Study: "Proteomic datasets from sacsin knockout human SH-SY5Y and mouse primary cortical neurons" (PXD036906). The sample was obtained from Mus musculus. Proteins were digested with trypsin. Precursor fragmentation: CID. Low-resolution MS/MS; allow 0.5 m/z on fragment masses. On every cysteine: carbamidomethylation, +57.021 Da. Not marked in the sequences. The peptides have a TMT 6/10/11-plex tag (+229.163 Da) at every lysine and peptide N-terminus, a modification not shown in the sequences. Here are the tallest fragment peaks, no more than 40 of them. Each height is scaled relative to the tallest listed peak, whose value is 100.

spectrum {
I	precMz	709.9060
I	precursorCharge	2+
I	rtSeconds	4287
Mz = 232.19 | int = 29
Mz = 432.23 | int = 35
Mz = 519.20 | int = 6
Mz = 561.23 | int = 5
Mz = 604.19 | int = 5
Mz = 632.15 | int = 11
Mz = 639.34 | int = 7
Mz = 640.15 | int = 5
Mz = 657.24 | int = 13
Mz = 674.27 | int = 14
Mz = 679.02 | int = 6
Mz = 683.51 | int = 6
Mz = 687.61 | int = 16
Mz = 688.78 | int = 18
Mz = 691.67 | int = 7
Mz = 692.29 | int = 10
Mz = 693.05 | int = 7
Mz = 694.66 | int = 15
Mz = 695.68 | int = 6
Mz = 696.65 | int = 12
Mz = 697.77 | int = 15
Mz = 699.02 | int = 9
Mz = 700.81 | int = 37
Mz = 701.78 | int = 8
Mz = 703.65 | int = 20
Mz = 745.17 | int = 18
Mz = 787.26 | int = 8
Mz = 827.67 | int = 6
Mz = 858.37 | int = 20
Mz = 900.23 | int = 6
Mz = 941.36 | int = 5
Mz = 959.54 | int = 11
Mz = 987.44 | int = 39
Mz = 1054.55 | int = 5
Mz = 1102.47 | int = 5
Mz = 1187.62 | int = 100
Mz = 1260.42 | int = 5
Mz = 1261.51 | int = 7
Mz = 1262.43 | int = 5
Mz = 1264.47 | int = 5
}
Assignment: SDSILLTLDGR (confidence 99%)
Mass error: -0.4 ppm
Cleavages seen: 8 of 10
Species: Mus musculus
Observed mass: 1417.797 Da
Fragment ions:
y2: 232.19
y5: 561.23
y6: 674.27
y7: 787.26
y9: 987.44
y10: 1102.47
b2: 432.23
b3: 519.20
b4: 632.15
b5: 745.17
b6: 858.37
b7: 959.54
b9: 1187.62
y6-17: 657.24
b7-18: 941.36
b8-18: 1054.55
a4: 604.19
p-18(2+): 700.81